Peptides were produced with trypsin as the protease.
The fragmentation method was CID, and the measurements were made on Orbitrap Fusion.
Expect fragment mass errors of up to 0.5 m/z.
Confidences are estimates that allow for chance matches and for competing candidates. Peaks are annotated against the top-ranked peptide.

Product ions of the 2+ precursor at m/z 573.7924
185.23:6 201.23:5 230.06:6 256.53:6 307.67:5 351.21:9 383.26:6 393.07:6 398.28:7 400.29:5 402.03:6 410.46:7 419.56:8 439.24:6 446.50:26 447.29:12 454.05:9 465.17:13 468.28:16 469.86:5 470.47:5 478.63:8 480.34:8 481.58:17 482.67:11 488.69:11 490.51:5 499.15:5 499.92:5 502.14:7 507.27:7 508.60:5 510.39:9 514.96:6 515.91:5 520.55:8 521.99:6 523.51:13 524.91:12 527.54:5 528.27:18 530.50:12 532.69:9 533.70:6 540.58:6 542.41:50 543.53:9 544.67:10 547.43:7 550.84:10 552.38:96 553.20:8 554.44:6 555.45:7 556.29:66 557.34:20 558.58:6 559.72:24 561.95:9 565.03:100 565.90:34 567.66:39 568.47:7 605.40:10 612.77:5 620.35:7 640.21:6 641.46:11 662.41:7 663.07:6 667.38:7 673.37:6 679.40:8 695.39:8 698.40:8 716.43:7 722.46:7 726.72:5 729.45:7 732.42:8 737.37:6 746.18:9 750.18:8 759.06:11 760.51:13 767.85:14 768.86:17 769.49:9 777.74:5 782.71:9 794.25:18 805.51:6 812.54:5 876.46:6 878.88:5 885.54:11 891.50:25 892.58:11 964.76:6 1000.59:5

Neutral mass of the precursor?
Mass (neutral) 1145.570 Da, computed as (m/z − 1.00728) × 2.

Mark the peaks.
y6 (679.40) | y7 (794.25) | y8 (891.50) | b5 (468.28) | b8 (737.37) | y3-NH3 (393.07) | precursor-H2O 2+ (565.03) | y8 iso1 (892.58)

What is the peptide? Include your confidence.
LAAPDPGDPQR[+10.0083]
Assignment confidence: 0.99

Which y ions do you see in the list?
y6, y7 and y8.

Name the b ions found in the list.
b5 and b8.